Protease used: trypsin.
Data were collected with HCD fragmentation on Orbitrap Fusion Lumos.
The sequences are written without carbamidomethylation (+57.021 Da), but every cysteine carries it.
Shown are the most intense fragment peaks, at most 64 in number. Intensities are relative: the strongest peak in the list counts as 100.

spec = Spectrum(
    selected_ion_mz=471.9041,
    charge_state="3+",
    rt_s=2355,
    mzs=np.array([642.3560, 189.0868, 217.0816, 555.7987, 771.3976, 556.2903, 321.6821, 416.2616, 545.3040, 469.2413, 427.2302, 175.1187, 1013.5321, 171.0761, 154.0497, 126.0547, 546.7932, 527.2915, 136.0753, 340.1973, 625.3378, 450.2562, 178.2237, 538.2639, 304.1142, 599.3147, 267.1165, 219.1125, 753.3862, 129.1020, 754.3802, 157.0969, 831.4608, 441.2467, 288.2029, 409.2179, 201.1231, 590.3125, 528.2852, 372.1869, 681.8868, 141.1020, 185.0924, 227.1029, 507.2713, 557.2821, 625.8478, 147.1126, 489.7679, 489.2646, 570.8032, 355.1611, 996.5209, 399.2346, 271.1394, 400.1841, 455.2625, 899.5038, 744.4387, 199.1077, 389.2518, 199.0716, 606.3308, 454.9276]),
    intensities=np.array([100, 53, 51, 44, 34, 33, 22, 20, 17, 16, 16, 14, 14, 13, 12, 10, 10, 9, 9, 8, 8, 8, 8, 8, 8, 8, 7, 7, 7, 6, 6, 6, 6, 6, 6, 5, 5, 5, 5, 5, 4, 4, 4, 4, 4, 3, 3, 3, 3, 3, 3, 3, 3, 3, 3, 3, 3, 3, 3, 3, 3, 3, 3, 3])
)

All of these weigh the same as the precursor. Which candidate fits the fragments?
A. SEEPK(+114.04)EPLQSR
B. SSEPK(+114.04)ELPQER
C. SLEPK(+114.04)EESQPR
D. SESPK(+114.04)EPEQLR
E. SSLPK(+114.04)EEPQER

D; SESPK(+114.04)EPEQLR.

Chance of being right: 0.99
Peak labels: 157.0969 internal-SP-CO; 175.1187 y1; 185.0924 internal-SP; 189.0868 a2; 199.0716 b2-H2O; 199.1077 internal-EP-CO; 217.0816 b2; 227.1029 internal-EP; 288.2029 y2; 304.1142 b3; 321.6821 y5^2; 340.1973 internal-PK(+114.04); 355.1611 internal-PEQ; 372.1869 internal-K(+114.04)E; 399.2346 y3-NH3; 409.2179 internal-SPK(+114.04)-H2O; 416.2616 y3; 427.2302 internal-SPK(+114.04); 469.2413 internal-PK(+114.04)E; 507.2713 y7^2; 527.2915 y4-H2O; 545.3040 y4; 546.7932 y8-H2O^2; 555.7987 y8^2; 590.3125 y9-H2O^2; 599.3147 y9^2; 642.3560 y5; 753.3862 y6-H2O; 771.3976 y6; 1013.5321 y7